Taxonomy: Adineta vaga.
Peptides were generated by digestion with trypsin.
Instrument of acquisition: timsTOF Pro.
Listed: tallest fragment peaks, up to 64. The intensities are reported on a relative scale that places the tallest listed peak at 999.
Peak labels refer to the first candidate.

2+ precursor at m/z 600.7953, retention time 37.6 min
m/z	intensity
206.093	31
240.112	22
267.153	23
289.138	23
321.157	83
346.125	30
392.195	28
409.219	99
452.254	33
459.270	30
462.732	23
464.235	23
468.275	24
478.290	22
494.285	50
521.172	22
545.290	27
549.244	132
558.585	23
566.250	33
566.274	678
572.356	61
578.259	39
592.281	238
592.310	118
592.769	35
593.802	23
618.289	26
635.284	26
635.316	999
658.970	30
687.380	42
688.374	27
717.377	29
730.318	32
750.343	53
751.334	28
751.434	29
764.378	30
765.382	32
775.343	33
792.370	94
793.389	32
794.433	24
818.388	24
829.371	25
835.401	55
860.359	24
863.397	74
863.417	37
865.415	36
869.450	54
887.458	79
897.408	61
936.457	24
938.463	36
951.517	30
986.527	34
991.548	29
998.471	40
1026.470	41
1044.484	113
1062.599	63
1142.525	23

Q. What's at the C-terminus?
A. R, that is, arginine.

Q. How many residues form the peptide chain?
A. Residues: 9.

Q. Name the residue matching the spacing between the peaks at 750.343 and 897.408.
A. The distance between the peaks is 147.065, which fits the residue mass of phenylalanine (F), 147.068.

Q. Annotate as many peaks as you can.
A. 409.219 is y(3), 635.316 is y(5), 750.343 is y(6), 897.408 is y(7), 1044.484 is y(8), 566.274 is b(4), 792.370 is b(6), 863.397 is b(7), 1026.470 is b(8), 321.157 is y(2)-NH3, 392.195 is y(3)-NH3, 618.289 is y(5)-NH3, 549.244 is b(4)-NH3, 775.343 is b(6)-NH3, 764.378 is a(6), 998.471 is a(8), 592.281 is p-NH3^2

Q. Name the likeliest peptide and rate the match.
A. RFFDPEAYR [secure, 99%]